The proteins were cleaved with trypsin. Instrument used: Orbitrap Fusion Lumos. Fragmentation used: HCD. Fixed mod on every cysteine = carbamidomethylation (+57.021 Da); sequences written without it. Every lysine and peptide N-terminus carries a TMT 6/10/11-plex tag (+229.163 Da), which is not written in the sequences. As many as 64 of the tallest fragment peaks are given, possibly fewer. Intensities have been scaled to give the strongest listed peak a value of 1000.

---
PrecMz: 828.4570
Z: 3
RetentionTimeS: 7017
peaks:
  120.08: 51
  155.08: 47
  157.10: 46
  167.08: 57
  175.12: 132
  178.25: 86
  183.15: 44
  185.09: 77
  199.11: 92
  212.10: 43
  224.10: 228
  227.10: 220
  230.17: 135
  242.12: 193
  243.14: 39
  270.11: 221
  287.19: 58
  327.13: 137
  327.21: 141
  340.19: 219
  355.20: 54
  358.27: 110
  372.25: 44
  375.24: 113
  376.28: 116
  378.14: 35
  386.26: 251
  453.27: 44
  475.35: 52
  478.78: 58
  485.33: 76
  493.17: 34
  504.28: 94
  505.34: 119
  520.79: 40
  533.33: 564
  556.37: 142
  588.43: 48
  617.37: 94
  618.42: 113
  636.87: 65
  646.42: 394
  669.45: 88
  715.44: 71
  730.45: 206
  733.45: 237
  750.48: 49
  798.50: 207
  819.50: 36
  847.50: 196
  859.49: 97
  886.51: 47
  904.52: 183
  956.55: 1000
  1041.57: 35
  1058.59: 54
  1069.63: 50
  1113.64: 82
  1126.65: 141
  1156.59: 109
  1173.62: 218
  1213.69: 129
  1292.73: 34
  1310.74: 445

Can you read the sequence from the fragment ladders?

The precursor sits at m/z 828.4570 with charge 3+, so the neutral mass is 2482.349 Da.

The y-ion series, read from the C-terminus, with a start of 19.018 (water plus a proton):
y1 175.12: +156.10 = R
y3 375.24: +200.12 = a gap, perhaps L/I + S, or T + V
y4 504.28: +129.04 = E
y5 617.37: +113.09 = L/I
y6 730.45: +113.08 = L/I
y7 859.49: +129.04 = E
y8 956.55: +97.06 = P
y9 1069.63: +113.08 = L/I
y10 1126.65: +57.02 = G
y11 1213.69: +87.04 = S
y12 1310.74: +97.05 = P
How far from the last y ion to MH+? 1172.62 = unidentified residues

Series: b; read from: N-terminus; start: a proton (1.007):
b1 287.19: +286.18 = G with the terminal +229.16
b2 386.26: +99.07 = V
b3 533.33: +147.07 = F
b4 646.42: +113.09 = L/I
b5 733.45: +87.03 = S
b6 847.50: +114.05 = N
b7 904.52: +57.02 = G
b9 1058.59: +154.07 = a gap, perhaps G + P
b10 1173.62: +115.03 = D

These singly charged ions give only part of the sequence: GVFLSNG(154.07 Da)DPSGLPELLE(200.12 Da)R. I and L are not distinguished.

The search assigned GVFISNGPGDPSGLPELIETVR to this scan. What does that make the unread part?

154.07 Da is PG, whose residues add up to 154.074.
200.12 Da is TV, whose residues add up to 200.116.
Total: 2482.327 Da calculated, 2482.349 Da from the precursor.

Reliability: near certain, 99%
Labelled peaks: 956.55 (y(8)), 533.33 (b(3)), 1310.74 (y(12)), 646.42 (b(4)), 386.26 (b(2)), 733.45 (b(5)), 224.10 (PSG-H2O internal), 270.11 (PGD internal), 227.10 (PE internal), 340.19 (LPE internal), 1173.62 (b(10)), 730.45 (y(6)), 847.50 (b(6)), 242.12 (PSG internal), 904.52 (b(7)), 1126.65 (y(10)), 327.13 (GPGD internal), 230.17 (whole tag), 175.12 (y(1)), 1213.69 (y(11)), 505.34 (a(3)), 618.42 (a(4)), 375.24 (y(3)), 358.27 (a(2)), 1156.59 (b(10)-NH3), 859.49 (y(7)), 504.28 (y(4)), 617.37 (y(5)), 199.11 (PE-CO internal), 185.09 (PS internal), 715.44 (b(5)-H2O), 478.78 (y(8)++), 287.19 (b(1)), 167.08 (PS-H2O internal), 1058.59 (b(9)), 355.20 (PSGL internal), 120.08 (F immonium), 1069.63 (y(9)), 155.08 (GP internal), 886.51 (b(7)-H2O), 157.10 (PS-CO internal), 453.27 (LPEL internal), 212.10 (GPG internal), 243.14 (EL internal), 819.50 (a(6)), 1041.57 (b(9)-NH3), 1292.73 (y(12)-H2O)